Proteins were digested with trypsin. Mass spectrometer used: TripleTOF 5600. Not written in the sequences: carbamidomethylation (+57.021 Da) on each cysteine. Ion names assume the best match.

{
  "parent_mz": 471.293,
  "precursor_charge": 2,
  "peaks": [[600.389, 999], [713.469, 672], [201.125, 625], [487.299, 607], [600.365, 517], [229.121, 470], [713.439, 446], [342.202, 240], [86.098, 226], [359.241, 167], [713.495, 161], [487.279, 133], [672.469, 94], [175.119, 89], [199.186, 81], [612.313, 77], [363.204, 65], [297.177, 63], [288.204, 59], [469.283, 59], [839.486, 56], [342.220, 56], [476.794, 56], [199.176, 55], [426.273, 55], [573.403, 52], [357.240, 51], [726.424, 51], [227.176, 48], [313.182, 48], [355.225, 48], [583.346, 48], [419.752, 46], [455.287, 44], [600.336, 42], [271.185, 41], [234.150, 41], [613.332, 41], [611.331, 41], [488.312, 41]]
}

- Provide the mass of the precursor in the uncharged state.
  940.571 Da, i.e. (m/z − 1.00728) × 2.

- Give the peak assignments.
  m/z 600.389: y(5)
m/z 713.469: y(6)
m/z 201.125: a(2)
m/z 487.299: y(4)
m/z 229.121: b(2)
m/z 342.202: b(3)
m/z 86.098: L/I immonium
m/z 359.241: y(3)
m/z 175.119: y(1)
m/z 288.204: y(2)
m/z 426.273: int. LLQA
m/z 357.240: y(6)(2+)
m/z 227.176: int. LL
m/z 583.346: b(5)
m/z 455.287: b(4)

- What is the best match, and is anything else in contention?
  DLLLQALR, probability 99%

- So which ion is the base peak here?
  What appears at m/z 600.389 is y(5), namely the last 5 residues (LQALR), charge 1+.

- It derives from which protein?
  Apoptosis-associated speck-like protein containing a CARD (PYCARD, Q9ULZ3), residues 175 to 182.

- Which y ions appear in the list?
  y1, y2, y3, y4, y5 and y6.